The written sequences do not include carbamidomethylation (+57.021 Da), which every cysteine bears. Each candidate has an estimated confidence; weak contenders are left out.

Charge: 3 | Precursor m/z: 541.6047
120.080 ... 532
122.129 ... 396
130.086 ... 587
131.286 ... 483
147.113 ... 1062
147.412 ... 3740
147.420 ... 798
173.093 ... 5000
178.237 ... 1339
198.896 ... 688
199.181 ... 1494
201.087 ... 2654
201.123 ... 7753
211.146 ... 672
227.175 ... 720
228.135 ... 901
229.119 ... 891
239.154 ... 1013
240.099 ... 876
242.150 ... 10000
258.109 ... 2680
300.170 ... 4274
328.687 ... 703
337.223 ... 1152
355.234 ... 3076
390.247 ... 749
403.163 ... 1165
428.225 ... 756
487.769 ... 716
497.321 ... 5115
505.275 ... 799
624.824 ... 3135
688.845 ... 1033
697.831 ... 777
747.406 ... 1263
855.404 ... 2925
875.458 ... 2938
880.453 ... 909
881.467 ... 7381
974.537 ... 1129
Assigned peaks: y(3) at 390.247, y(4) at 505.275, y(6) at 747.406, y(7) at 875.458, y(8) at 974.537, y(8)++ at 487.769, b(2) at 229.119, y(11)-H2O++ at 688.845, a(2) at 201.123
Best hit: DLEQYVQELDSKR
Probability: 99%
Next best: none close
Mods: none
Chemical formula: C69H111N19O26
Calculated monoisotopic mass: 1621.7948 Da
Precursor error: -1.5 ppm
Intensity explained: 20%
Backbone bonds with an ion: 6 of 12
Protein's organism: Trichoplusia ni
Residues whose order the peaks leave open: D1-L2, E3-Y5, E8-L9, S11-R13

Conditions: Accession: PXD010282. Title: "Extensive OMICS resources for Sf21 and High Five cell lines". Species listed for the study: Spodoptera frugiperda and Trichoplusia ni. Protease for the digest: trypsin. Note that fragments of known charge are reported as if singly charged.